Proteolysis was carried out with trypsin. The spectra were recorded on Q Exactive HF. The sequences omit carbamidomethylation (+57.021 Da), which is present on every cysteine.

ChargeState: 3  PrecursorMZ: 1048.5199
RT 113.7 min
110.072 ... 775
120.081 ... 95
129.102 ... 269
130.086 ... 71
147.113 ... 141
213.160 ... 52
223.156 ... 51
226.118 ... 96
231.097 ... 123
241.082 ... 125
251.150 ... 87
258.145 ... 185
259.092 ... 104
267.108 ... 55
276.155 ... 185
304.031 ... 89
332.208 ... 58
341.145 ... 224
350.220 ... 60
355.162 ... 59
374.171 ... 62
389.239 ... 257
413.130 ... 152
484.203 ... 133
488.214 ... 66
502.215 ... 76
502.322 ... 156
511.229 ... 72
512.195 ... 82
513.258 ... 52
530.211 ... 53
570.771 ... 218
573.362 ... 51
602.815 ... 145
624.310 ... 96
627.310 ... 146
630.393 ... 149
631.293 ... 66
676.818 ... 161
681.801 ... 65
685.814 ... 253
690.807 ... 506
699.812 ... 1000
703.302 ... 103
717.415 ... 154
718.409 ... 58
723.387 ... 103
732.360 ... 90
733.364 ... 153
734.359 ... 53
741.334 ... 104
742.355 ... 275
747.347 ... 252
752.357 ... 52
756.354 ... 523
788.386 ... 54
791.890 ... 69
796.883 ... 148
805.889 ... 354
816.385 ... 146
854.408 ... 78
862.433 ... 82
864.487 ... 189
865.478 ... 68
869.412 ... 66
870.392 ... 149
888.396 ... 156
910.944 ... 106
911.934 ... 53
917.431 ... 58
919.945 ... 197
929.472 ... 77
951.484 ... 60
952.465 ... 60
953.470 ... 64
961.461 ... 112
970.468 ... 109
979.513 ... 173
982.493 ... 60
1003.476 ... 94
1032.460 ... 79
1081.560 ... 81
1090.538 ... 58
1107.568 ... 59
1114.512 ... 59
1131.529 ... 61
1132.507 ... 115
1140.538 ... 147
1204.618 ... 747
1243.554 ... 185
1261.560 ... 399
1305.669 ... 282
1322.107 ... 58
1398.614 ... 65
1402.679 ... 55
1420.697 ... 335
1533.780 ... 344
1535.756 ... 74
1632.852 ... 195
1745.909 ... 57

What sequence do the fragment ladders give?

The uncharged mass of the precursor at m/z 1048.5199 (3+) is 3142.538 Da.

The y ions, taken from the C-terminus, build up from water plus a proton (19.018):
y1 147.113: +128.095 = K
y2 276.155: +129.042 = E
y3 389.239: +113.084 = L/I
y4 502.322: +113.083 = L/I
y5 573.362: +71.040 = A
y7 717.415: +144.053 = a gap that may be G + S (this step gives no order)
y8 864.487: +147.072 = F
y9 979.513: +115.026 = D
y10 1107.568: +128.055 = Q
y11 1204.618: +97.050 = P
y12 1305.669: +101.051 = T
y13 1420.697: +115.028 = D
y14 1533.780: +113.083 = L/I
y15 1632.852: +99.072 = V
Last y ion to whole peptide (MH+): 1510.69 = residues left unassigned

Here is the b series, read from the N-terminus and starting from a proton (1.007):
b2 259.092: +258.085 = maybe E + E
b? 530.211: +271.119 = a gap that may be D + R (this step gives no order)
b? 888.396: +358.185 = residues left unassigned
b? 1132.507: +244.111 = a gap that may be F + P, or L/I + M (this step gives no order)
b? 1261.560: +129.053 = E
b? 1398.614: +137.054 = H

Across the two ladders, b 1398.614 to the complement of y 1632.852: 113.09 = L/I

Sequence with mass gaps: {258.085}{271.119}{358.185}{244.111}EHLVLDTPQDF{144.053}ALLEK. Any L could be I.

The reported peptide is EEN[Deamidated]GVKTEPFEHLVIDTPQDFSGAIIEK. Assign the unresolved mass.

258.085 = EE (calculated 258.085)
271.119 = N[Deamidated]GV (calculated 271.117)
358.185 = KTE (calculated 358.185)
244.111 = PF (calculated 244.121)
144.053 = SG (calculated 144.053)
Total: 3142.535 Da calculated, 3142.538 Da from the precursor.

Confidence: probable
Identified fragments: [(699.812, "b12++"), (110.072, "imm(H)"), (1204.618, "y11"), (756.354, "b13++"), (690.807, "b12-H2O++"), (1261.560, "b11"), (805.889, "b14++"), (1533.780, "y14"), (1420.697, "y13"), (1305.669, "y12"), (129.102, "y1-H2O"), (389.239, "y3"), (747.347, "b13-H2O++"), (341.145, "int. PQD"), (919.945, "b16++"), (1632.852, "y15"), (864.487, "y8"), (1243.554, "b11-H2O"), (276.155, "y2"), (258.145, "y2-H2O"), (979.513, "y9"), (888.396, "b8"), (502.322, "y4"), (717.415, "y7"), (413.130, "b4-H2O"), (870.392, "b8-H2O"), (796.883, "b14-H2O++"), (1140.538, "b20++"), (602.815, "y11++"), (147.113, "y1"), (241.082, "b2-H2O"), (231.097, "a2"), (1132.507, "b10"), (961.461, "b17-H2O++"), (970.468, "b17++"), (910.944, "b16-H2O++"), (741.334, "b7-H2O"), (259.092, "b2"), (723.387, "int. PFEHLV"), (624.310, "int. PFEHL"), (226.118, "int. PQ"), (120.081, "imm(F)"), (251.150, "int. HL"), (862.433, "b15++"), (512.195, "b5-H2O"), (502.215, "a5"), (511.229, "int. PFEH"), (130.086, "y1-NH3"), (488.214, "int. PQDF"), (1398.614, "b12"), (374.171, "int. EPF"), (1131.529, "b20-H2O++"), (350.220, "int. HLV"), (1114.512, "b10-H2O"), (1107.568, "y10"), (1090.538, "y10-NH3"), (1402.679, "y13-H2O"), (267.108, "int. EH"), (530.211, "b5"), (213.160, "int. LV"), (223.156, "int. HL-CO"), (573.362, "y5")]